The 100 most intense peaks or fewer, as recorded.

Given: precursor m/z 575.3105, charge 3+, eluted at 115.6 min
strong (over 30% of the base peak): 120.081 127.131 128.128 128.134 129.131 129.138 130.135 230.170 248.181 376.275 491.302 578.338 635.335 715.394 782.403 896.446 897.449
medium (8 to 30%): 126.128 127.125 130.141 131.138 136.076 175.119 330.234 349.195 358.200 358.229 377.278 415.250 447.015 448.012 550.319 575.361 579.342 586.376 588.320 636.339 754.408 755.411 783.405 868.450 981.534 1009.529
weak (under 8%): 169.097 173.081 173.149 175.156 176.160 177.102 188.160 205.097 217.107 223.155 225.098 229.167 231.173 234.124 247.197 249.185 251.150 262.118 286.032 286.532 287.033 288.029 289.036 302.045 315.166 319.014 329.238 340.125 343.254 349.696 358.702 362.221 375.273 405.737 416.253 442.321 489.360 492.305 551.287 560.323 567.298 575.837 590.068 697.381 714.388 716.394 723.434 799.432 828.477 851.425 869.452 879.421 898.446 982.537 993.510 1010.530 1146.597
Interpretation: [+229.1629]-QGYGFNLHSDK[+229.1629]
Match confidence: 0.99
Calculated monoisotopic mass: 1722.9095 Da | Bond coverage: 9 of 10 | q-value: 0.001 | Protein match: Na(+)/H(+) exchange regulatory cofactor NHE-RF2 (NHERF2, Q15599) | Species: Homo sapiens | Measured neutral mass: 1722.910 Da | Cleavage: one end was not made by the enzyme
Peak annotations: 376.275 y1, 491.302 y2, 578.338 y3, 715.394 y4, 358.200 y4++, 828.477 y5, 358.229 b1, 415.250 b2, 635.335 b4, 782.403 b5, 896.446 b6, 1009.529 b7, 1146.597 b8, 560.323 y3-H2O, 697.381 y4-H2O, 349.195 y4-H2O++, 405.737 y5-H2O++, 879.421 b6-NH3, 330.234 a1, 550.319 a3, 754.408 a5, 868.450 a6, 981.534 a7, 177.102 int(GF-CO), 205.097 int(GF), 223.155 int(LH-CO), 225.098 int(HS), 234.124 int(FN-CO), 251.150 int(LH), 262.118 int(FN), 340.125 int(HSD), 120.081 immonium F, 136.076 immonium Y, 230.170 intact tag, 126.128 tag reporter, 127.125 tag reporter, 127.131 tag reporter, 128.128 tag reporter, 128.134 tag reporter, 129.131 tag reporter, 129.138 tag reporter, 130.135 tag reporter, 130.141 tag reporter, 131.138 tag reporter, 231.173 intact tag isotope, 349.696 y4-H2O++ isotope, 358.702 y4++ isotope, 377.278 y1 isotope, 416.253 b2 isotope, 492.305 y2 isotope, 579.342 y3 isotope, 636.339 b4 isotope, 716.394 y4 isotope, 755.411 a5 isotope, 783.405 b5 isotope, 869.452 a6 isotope, 897.449 b6 isotope, 898.446 b6 2nd isotope, 982.537 a7 isotope, 1010.530 b7 isotope

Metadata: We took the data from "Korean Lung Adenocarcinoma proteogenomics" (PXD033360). Source species: Homo sapiens. Conditions of this sample: material: lung tissue; clinical group: never-smoker lung adenocarcinoma without EGFR or ALK alteration; extract: tryptic peptides, high-pH reversed-phase fraction, global proteome; fraction: 24. The digesting enzyme was trypsin. The instrument in this experiment was Q Exactive; ions were fragmented by HCD.